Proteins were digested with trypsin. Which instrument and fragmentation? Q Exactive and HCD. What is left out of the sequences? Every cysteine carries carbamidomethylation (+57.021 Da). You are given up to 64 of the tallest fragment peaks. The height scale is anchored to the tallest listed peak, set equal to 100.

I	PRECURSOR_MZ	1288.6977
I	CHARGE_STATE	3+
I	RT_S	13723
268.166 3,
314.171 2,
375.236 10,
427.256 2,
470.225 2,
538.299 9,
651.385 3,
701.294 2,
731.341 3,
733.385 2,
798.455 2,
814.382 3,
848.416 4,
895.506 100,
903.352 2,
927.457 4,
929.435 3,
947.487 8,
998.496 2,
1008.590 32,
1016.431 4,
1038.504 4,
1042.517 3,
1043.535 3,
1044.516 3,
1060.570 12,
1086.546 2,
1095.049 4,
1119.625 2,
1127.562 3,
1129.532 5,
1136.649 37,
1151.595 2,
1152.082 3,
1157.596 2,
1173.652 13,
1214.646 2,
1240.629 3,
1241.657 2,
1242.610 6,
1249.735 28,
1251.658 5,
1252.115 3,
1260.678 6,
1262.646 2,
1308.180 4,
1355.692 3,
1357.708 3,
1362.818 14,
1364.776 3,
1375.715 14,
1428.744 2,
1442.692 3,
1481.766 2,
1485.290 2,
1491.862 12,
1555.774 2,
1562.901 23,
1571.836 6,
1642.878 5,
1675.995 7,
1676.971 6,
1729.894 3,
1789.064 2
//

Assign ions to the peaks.
internal-PVA 268.166 | internal-IAE 314.171 | y3 375.236 | internal-ELIA 427.256 | y4 538.299 | y5 651.385 | b6 733.385 | y6 798.455 | b7 848.416 | y7 895.506 | b8 947.487 | y8 1008.590 | b19²⁺ 1038.504 | b9-NH3 1043.535 | b9 1060.570 | b20²⁺ 1095.049 | y9-NH3 1119.625 | y9 1136.649 | b21²⁺ 1151.595 | b10 1173.652 | y10 1249.735 | b11 1260.678 | b24²⁺ 1308.180 | b12-H2O 1357.708 | y11 1362.818 | b12 1375.715 | b26²⁺ 1428.744 | b27²⁺ 1485.290 | y12 1491.862 | y13 1562.901 | b14 1571.836 | b15 1642.878 | y14 1675.995 | b16 1729.894 | y15 1789.064

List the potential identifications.
LQESKFDVLLSDPVASCGELIAELLQIPFLYSIR 0.90

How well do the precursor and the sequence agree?
m/z (calc) = 1288.6883; error = +7.3 ppm.